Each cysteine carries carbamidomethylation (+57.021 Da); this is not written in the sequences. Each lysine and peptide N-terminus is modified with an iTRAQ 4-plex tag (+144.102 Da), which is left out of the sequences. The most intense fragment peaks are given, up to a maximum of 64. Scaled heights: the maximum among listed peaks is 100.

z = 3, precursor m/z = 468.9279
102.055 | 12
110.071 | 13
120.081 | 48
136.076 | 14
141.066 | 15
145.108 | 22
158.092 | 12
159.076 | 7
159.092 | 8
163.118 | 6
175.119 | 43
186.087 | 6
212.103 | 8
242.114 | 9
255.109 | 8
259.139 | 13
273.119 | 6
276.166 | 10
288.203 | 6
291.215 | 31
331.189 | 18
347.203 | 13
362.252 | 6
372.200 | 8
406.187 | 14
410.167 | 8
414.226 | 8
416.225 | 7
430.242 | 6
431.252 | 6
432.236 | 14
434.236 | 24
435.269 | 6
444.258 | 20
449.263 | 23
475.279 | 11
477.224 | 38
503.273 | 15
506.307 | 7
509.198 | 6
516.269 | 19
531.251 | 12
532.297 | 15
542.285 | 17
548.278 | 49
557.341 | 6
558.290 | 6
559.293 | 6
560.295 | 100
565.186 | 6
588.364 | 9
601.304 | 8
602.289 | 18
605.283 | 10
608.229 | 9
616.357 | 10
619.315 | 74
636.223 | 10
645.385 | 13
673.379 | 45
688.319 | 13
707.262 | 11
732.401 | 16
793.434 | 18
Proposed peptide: WTQLLANSATR 0.99
Mods: only the fixed ones
Elemental formula: C59[13C]3H101N18[15N]O18
Calculated monoisotopic mass: 1403.7643 Da
Backbone bonds with an ion: 10 of 10
From protein: Spectrin alpha chain, non-erythrocytic 1 (Sptan1, P16546)
Location: 2065-2075
Taxon: Mus musculus
Stretches of unproven order: none
Labelled peaks: 560.30 -> b3; 619.32 -> y6; 548.28 -> y5; 673.38 -> b4; 175.12 -> y1; 434.24 -> y4; 145.11 -> whole tag; 602.29 -> y6-NH3; 331.19 -> b1; 542.29 -> b3-H2O; 732.40 -> y7; 141.07 -> internal SA-H2O; 532.30 -> a3; 432.24 -> b2; 645.39 -> a4; 347.20 -> y3; 259.14 -> y2-NH3; 158.09 -> y1-NH3; 531.25 -> y5-NH3; 276.17 -> y2; 159.09 -> W immonium; 255.11 -> internal ANS-H2O; 601.30 -> y6-H2O; 414.23 -> b2-H2O; 159.08 -> internal SA; 416.23 -> y4-H2O; 186.09 -> internal AN; 273.12 -> internal ANS

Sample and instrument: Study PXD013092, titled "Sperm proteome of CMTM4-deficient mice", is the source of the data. The sample comes from Mus musculus. Sample details: material: sperm; itraq mix: Cmtm4 knockout and wild type. The peptides result from digestion with trypsin. MS used: Q Exactive.